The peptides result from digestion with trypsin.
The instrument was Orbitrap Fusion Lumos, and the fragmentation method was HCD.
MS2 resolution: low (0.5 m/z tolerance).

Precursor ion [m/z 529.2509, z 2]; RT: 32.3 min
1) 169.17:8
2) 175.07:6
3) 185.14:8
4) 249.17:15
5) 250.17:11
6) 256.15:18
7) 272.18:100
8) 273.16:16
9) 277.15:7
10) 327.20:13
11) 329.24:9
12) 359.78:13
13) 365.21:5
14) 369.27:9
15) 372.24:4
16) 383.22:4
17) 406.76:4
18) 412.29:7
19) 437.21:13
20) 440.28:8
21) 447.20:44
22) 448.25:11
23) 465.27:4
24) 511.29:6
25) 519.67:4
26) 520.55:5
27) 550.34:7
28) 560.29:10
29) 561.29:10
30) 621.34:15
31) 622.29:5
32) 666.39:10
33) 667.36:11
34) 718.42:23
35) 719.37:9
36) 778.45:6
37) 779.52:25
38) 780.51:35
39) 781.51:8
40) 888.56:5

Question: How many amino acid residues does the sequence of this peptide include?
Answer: Its length is 9 residues.

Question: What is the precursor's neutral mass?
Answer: A neutral mass of 1056.487 Da follows from (m/z − 1.00728) × 2.

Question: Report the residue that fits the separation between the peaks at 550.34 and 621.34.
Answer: Taking the difference yields 71.00, in agreement with alanine (A), residue mass 71.04.

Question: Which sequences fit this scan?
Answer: [Gln->pyro-Glu]-QDLPAYDPR
Assignment confidence: 99%
Also possible: none found

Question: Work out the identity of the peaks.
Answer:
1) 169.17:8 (n/a)
2) 175.07:6 (y1)
3) 185.14:8 (n/a)
4) 249.17:15 (n/a)
5) 250.17:11 (n/a)
6) 256.15:18 (n/a)
7) 272.18:100 (y2)
8) 273.16:16 (n/a)
9) 277.15:7 (n/a)
10) 327.20:13 (n/a)
11) 329.24:9 (n/a)
12) 359.78:13 (y6²⁺)
13) 365.21:5 (n/a)
14) 369.27:9 (y3-H2O)
15) 372.24:4 (n/a)
16) 383.22:4 (n/a)
17) 406.76:4 (n/a)
18) 412.29:7 (n/a)
19) 437.21:13 (b4)
20) 440.28:8 (n/a)
21) 447.20:44 (n/a)
22) 448.25:11 (n/a)
23) 465.27:4 (n/a)
24) 511.29:6 (n/a)
25) 519.67:4 (n/a)
26) 520.55:5 (n/a)
27) 550.34:7 (y4)
28) 560.29:10 (n/a)
29) 561.29:10 (n/a)
30) 621.34:15 (y5)
31) 622.29:5 (y5 isotope)
32) 666.39:10 (n/a)
33) 667.36:11 (n/a)
34) 718.42:23 (y6)
35) 719.37:9 (y6 isotope)
36) 778.45:6 (n/a)
37) 779.52:25 (n/a)
38) 780.51:35 (n/a)
39) 781.51:8 (n/a)
40) 888.56:5 (n/a)